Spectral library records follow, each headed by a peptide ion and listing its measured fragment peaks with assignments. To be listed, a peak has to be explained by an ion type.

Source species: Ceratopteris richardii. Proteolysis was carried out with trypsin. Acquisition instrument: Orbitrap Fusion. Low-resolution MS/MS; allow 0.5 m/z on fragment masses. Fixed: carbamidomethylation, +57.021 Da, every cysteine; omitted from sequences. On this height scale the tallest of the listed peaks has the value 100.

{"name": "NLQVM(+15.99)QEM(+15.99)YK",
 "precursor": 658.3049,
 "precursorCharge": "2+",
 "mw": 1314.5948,
 "m_z": [544.78, 601.09, 861.32, 960.35, 648.93, 1088.40, 714.29, 961.36, 455.31, 585.99, 602.35, 356.24, 1089.38, 862.25, 228.29, 310.30, 456.13, 457.39, 1169.30],
 "RelativeIntensity": [100, 58, 54, 50, 42, 38, 35, 25, 22, 17, 16, 14, 14, 14, 11, 10, 8, 7, 6],
 "ion": ["y8++", "y9++", "y6+", "y7+", "precursor-H2O++", "y8+", "y5+", "y7+ isotope", "b4+", "y4+", "b5+", "b3+", "y8+ isotope", "y6+ isotope", "b2+", "y2+", "b4+ isotope", "y3+", "b9+"]}
Probability: 0.99

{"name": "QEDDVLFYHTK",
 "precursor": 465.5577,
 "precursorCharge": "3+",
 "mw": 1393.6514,
 "m_z": [454.34, 459.54, 569.29, 348.29, 404.86, 695.34, 548.30, 696.31, 587.24, 511.88, 470.17, 241.06, 549.26, 700.23, 808.47, 588.24, 248.26, 385.25],
 "RelativeIntensity": [100, 98, 92, 60, 55, 51, 27, 20, 19, 16, 14, 12, 10, 7, 6, 6, 6, 5],
 "ion": ["y7++", "precursor-H2O+++", "y9++", "y5++", "y6++", "y5+", "y4+", "y5+ isotope", "b5+", "y8++", "b4-H2O+", "b2-NH3+", "y4+ isotope", "b6+", "y6+", "b5+ isotope", "y2+", "y3+"]}
Probability: 0.99